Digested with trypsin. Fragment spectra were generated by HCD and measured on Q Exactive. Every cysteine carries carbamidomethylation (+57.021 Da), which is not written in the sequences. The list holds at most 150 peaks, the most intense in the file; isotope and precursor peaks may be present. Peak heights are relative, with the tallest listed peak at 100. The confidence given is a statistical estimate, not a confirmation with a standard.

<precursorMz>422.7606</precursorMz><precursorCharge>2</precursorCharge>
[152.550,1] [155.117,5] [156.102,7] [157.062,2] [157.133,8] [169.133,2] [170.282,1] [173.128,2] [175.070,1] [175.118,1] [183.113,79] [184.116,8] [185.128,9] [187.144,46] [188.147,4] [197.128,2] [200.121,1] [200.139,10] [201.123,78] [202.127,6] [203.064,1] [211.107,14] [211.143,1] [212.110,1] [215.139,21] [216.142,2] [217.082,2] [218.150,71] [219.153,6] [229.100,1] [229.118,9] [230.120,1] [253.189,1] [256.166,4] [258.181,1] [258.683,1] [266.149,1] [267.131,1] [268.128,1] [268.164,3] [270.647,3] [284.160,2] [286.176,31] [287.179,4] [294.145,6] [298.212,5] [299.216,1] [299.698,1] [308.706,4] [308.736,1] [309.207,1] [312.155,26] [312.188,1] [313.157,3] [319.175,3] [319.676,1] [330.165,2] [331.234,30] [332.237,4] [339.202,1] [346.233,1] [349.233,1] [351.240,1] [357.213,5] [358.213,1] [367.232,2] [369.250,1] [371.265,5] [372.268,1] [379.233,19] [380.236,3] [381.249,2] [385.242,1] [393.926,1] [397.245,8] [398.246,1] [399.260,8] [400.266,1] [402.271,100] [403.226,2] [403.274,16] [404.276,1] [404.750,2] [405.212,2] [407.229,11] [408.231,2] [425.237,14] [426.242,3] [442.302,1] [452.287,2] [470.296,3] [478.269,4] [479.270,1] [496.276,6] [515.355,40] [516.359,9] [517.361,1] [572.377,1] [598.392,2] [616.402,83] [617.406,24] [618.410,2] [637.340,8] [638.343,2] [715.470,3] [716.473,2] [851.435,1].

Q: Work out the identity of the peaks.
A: 157.133: internal LA-CO | 185.128: internal LA | 187.144: internal TL-CO | 188.147: internal TL-CO iso1 | 197.128: internal TL-H2O | 200.139: y2-H2O | 201.123: a2 | 202.127: a2 iso1 | 211.107: b2-H2O | 212.110: b2-H2O iso1 | 215.139: internal TL | 216.142: internal TL iso1 | 218.150: y2 | 219.153: y2 iso1 | 229.118: b2 | 230.120: b2 iso1 | 256.166: internal AIA | 258.181: y5²⁺ | 258.683: y5²⁺ iso1 | 268.164: internal TLA-H2O | 286.176: internal TLA | 287.179: internal TLA iso1 | 298.212: internal LAI | 299.216: internal LAI iso1 | 299.698: y6-H2O²⁺ | 308.706: y6²⁺ | 309.207: y6²⁺ iso1 | 312.155: b3-H2O | 313.157: b3-H2O iso1 | 330.165: b3 | 331.234: y3 | 332.237: y3 iso1 | 349.233: y7-H2O²⁺ | 369.250: internal LAIA | 385.242: y4-NH3 | 399.260: internal TLAI | 400.266: internal TLAI iso1 | 402.271: y4 | 403.274: y4 iso1 | 404.276: y4 iso2 | 425.237: b4-H2O | 426.242: b4-H2O iso1 | 496.276: b5-H2O | 515.355: y5 | 516.359: y5 iso1 | 517.361: y5 iso2 | 598.392: y6-H2O | 616.402: y6 | 617.406: y6 iso1 | 618.410: y6 iso2 | 715.470: y7 | 716.473: y7 iso1

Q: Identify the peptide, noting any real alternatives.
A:
#1 EVTLAIAK - secure, 99%